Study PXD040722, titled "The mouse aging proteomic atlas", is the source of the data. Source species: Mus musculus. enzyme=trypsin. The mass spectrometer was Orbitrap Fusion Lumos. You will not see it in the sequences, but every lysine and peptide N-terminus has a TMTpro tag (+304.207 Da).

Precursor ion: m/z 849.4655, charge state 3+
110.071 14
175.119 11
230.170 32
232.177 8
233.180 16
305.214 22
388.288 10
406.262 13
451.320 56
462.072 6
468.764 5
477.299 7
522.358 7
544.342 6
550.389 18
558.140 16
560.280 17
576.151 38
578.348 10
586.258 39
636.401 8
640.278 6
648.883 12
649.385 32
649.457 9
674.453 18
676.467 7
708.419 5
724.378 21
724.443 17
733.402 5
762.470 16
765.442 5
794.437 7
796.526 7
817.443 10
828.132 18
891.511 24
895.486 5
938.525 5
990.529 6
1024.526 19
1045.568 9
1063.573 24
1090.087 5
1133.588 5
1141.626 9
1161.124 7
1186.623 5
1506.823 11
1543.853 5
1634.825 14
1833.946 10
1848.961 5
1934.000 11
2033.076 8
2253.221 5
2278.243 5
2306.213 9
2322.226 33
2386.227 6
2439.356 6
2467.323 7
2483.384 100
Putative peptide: TATALEM[+15.9949]PDRENTFVVK
Confidence: 99%
Could also be: -
Mods: oxidation on M7 | Chemical formula: C99[13C]14H186N24[15N]4O35S | Precursor error: +1.6 ppm | Share of listed intensity explained: 27% | Bonds covered: 11 of 16 | Protein match: SH2B adapter protein 1 (Sh2b1, Q91ZM2) | Protein positions: 331-347 | Protein's organism: Mus musculus | Observed mass: 2545.375 Da
Assigned peaks:
451.320 → y1
649.385 → b4
891.511 → b6
305.214 → intact tag
550.389 → y2
828.132 → precursor-CH4SO³⁺
762.470 → b5
406.262 → b1
648.883 → y8²⁺
578.348 → b3
649.457 → y3
477.299 → b2
796.526 → y4
1186.623 → b9-CH4SO